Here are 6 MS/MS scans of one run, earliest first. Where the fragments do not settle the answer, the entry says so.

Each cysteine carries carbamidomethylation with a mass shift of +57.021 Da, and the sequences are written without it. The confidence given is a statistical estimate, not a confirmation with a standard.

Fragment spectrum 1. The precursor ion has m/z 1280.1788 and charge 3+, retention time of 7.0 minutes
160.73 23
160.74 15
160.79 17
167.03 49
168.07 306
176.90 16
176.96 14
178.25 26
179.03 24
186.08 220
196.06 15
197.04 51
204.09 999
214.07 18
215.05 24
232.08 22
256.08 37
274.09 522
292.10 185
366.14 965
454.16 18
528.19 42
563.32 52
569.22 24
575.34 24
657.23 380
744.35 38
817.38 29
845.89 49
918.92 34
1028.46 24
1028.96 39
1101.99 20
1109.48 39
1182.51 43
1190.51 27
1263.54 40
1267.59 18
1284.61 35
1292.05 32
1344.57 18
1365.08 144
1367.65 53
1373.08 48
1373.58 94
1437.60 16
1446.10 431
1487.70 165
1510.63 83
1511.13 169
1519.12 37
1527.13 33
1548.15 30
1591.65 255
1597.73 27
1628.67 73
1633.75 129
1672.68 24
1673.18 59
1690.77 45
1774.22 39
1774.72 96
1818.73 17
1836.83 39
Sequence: none found
Precursor neutral mass: 3837.515 Da

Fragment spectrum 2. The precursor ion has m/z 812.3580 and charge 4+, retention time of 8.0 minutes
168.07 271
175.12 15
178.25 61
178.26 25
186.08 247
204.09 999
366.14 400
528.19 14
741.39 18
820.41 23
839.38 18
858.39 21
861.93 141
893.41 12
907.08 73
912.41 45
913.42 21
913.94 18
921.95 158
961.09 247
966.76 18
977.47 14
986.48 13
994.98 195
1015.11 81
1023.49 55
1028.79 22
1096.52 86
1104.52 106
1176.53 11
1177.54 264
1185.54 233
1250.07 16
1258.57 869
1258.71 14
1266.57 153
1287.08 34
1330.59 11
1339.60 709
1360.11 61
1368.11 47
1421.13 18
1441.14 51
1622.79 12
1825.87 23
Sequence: no peptide assigned
Precursor neutral mass: 3245.403 Da

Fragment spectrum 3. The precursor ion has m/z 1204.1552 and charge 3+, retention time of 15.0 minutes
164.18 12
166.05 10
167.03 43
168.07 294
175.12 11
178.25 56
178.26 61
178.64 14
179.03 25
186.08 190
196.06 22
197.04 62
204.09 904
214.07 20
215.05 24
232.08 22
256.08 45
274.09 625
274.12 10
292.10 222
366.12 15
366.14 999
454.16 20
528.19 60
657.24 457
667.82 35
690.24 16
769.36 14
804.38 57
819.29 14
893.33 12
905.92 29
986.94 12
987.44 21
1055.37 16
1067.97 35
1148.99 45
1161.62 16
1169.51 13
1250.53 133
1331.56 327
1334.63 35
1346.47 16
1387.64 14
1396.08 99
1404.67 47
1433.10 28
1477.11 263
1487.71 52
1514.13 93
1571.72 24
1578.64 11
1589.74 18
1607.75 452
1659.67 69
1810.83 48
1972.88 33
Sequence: unknown
Precursor neutral mass: 3609.444 Da

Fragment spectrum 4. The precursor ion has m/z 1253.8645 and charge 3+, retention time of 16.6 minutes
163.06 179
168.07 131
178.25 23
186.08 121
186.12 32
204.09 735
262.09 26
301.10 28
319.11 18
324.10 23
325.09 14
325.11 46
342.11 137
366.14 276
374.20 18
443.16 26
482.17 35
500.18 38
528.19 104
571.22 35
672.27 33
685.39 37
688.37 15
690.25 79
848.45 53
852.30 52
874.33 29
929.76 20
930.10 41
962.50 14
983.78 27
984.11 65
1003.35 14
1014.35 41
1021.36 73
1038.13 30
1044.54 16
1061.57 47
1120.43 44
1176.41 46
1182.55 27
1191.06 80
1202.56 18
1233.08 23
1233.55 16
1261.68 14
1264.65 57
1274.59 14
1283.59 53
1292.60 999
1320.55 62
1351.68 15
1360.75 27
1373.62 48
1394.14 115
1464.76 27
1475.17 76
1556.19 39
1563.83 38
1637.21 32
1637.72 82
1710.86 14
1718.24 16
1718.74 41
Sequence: STGKPTLYN[Glycan:HexNAc2Hex6]VSLVM[Oxidation]SDTAGTCY
Estimated probability: 90%
Mods: an N-glycan of composition HexNAc2Hex6 on N9 and oxidation on M14 | Error: +0.9 ppm | Precursor neutral mass: 3758.572 Da
Explained peaks: y2 342.11 | y3 443.16 | y4 500.18 | y5 571.22 | y6 672.27 | y8 874.33 | y9 1021.36 | y10 1120.43 | y12 1320.55 | b4 374.20 | b7 685.39 | b8 848.45 | b9 962.50 | b10 1061.57 | b12 1261.68 | b13 1360.75 | y2-18 324.10 | y4-18 482.17 | y9-18 1003.35 | b10-17 1044.54 | HexNAc-2H2O 168.07 | HexNAc-H2O 186.08 | HexNAc 204.09 | HexHexNAc 366.14 | Hex2HexNAc 528.19 | Y2^3+ 929.76 | Y3^3+ 983.78 | Y0^2+ 1191.06 | Y1^2+ 1292.60 | Y2^2+ 1394.14 | Y3^2+ 1475.17 | Y4^2+ 1556.19 | Y5^2+ 1637.21 | int GK 186.12 | int TC 262.09 | int GTC-18 301.10 | int GTC 319.11 | int PTLYNV 688.37 | Y2^3+ M+1 930.10 | Y3^3+ M+1 984.11 | Y5^2+ M+1 1637.72

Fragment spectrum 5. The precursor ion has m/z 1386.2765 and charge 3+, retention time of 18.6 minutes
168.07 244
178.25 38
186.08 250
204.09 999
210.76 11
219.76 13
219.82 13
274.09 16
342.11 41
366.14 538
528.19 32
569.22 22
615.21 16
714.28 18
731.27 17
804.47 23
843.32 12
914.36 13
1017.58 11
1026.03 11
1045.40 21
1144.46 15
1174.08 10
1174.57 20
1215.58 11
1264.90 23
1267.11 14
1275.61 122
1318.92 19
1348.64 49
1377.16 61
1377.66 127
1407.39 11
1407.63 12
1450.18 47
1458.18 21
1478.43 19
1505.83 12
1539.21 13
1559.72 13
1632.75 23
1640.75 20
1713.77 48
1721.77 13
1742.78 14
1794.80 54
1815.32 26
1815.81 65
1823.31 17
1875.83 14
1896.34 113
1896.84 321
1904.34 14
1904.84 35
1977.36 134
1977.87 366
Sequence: LAGKPTHVN[Glycan:HexNAc5Hex4Fuc1]VSVVMAEVDGTCY
Estimated probability: 90%
Mods: an N-glycan of composition HexNAc5Hex4Fuc1 on N9 | Error: +1.6 ppm | Precursor neutral mass: 4155.808 Da
Explained peaks: y2 342.11 | y5 615.21 | y6 714.28 | y7 843.32 | y8 914.36 | y9 1045.40 | y10 1144.46 | b8 804.47 | b10 1017.58 | HexNAc-2H2O 168.07 | HexNAc-H2O 186.08 | HexNAc 204.09 | HexHexNAc 366.14 | Hex2HexNAc 528.19 | Y0^2+ 1174.08 | Y1^2+ 1275.61 | Y1+Fuc^2+ 1348.64 | Y2^2+ 1377.16 | Y2+Fuc^2+ 1450.18 | Y3^2+ 1458.18 | Y4^2+ 1539.21 | Y0^2+ M+1 1174.57 | Y2^2+ M+1 1377.66

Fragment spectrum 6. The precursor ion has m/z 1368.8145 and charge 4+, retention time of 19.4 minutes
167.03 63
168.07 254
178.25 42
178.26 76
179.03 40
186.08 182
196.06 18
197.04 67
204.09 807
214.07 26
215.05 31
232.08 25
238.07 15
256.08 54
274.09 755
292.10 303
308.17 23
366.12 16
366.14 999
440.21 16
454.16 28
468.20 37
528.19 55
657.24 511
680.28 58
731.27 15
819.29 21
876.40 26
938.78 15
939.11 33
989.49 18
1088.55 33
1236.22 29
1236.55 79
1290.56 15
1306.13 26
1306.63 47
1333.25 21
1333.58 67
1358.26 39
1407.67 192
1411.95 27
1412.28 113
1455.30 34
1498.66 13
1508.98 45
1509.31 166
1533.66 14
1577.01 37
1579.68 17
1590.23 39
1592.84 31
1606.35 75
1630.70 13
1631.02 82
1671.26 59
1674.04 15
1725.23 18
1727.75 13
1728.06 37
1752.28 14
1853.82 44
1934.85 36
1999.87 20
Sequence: LGHCPDPVLVNGEFSSSGPVN[Glycan:HexNAc5Hex6NeuAc3]VSDK
Estimated probability: 90%
Mods: an N-glycan of composition HexNAc5Hex6NeuAc3 on N21 | Error: -1.8 ppm | Precursor neutral mass: 5471.229 Da
Explained peaks: b3 308.17 | b4 468.20 | b6 680.28 | b8 876.40 | b9 989.49 | b10 1088.55 | a4 440.21 | HexNAc-2H2O 168.07 | HexNAc-H2O 186.08 | HexNAc 204.09 | NeuAc-H2O 274.09 | NeuAc 292.10 | HexHexNAc 366.14 | Hex2HexNAc 528.19 | HexHexNAcNeuAc 657.24 | Y1^3+ 938.78 | Y0^2+ 1306.13 | Y1^2+ 1407.67 | Y3^2+ 1590.23 | Y4^2+ 1671.26 | Y5^2+ 1752.28 | Y1^3+ M+1 939.11 | Y0^2+ M+1 1306.63

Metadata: The specimen is from Homo sapiens. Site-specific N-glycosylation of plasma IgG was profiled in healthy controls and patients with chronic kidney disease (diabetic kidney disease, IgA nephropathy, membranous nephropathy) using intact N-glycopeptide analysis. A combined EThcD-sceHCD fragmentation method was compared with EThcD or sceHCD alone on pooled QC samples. Sample conditions: material: blood plasma IgG; clinical group: healthy control. The protein sample was treated with trypsin for digestion. Mass spectrometer: Orbitrap Fusion Lumos. Fragmentation method: HCD.